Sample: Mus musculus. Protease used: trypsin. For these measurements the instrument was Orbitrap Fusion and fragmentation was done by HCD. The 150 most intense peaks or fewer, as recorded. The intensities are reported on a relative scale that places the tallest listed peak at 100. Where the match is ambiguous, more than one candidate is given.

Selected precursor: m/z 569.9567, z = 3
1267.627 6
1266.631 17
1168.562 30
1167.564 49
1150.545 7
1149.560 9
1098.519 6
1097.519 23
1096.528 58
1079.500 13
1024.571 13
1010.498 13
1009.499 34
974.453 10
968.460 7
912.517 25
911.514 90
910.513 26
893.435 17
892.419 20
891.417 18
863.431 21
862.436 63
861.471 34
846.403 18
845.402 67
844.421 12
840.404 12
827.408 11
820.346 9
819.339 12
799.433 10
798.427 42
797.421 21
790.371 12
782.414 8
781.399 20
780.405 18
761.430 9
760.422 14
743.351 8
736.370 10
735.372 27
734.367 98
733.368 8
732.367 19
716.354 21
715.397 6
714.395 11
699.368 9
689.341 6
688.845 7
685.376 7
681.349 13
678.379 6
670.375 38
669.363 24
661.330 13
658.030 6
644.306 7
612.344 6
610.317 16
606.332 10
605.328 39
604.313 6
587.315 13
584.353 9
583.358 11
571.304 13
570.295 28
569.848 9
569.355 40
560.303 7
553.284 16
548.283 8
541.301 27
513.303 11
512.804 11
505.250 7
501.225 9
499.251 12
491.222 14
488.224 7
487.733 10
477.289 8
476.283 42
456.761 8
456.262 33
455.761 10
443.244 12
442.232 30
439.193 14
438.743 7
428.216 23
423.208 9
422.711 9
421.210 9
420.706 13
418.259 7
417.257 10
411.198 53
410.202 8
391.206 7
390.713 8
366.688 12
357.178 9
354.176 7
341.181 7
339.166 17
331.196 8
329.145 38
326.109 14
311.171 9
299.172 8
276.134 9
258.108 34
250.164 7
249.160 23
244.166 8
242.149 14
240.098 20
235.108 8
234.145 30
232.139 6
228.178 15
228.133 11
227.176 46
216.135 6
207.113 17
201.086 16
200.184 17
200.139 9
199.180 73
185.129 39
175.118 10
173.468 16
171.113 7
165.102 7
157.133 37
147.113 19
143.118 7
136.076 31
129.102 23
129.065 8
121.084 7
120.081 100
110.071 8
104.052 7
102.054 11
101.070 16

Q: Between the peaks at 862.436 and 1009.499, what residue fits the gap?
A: Spacing 147.063 -> phenylalanine (F), residue mass 147.068.

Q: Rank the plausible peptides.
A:
* IAEQVASFQEEK[GG]SK 99%

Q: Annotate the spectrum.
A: 101.07 imm. Q, 102.05 imm. E, 120.08 imm. F, 121.08 imm. F isotope, 129.10 y1-H2O, 147.11 y1, 157.13 a2, 185.13 b2, 216.14 y2-H2O, 234.15 y2, 299.17 internal QVA, 329.15 internal AEQ, 339.17 internal EQV-H2O, 357.18 internal EQV, 422.71 y6-H2O++, 428.22 internal AEQV, 442.23 b4, 476.28 y3, 477.29 y3 isotope, 505.25 y7++, 513.30 a5, 541.30 b5, 587.32 y4-H2O, 605.33 y4, 606.33 y4 isotope, 688.85 y11-H2O++, 689.34 y11-H2O++ isotope, 699.37 b7, 716.35 y5-H2O, 734.37 y5, 735.37 y5 isotope, 736.37 y5 2nd isotope, 844.42 y6-H2O, 845.40 y6-NH3, 846.40 y6-NH3 isotope, 862.44 y6, 1009.50 y7, 1010.50 y7 isotope, 1079.50 y8-NH3, 1096.53 y8, 1149.56 y9-H2O, 1150.55 y9-NH3, 1167.56 y9, 1168.56 y9 isotope, 1266.63 y10, 1267.63 y10 isotope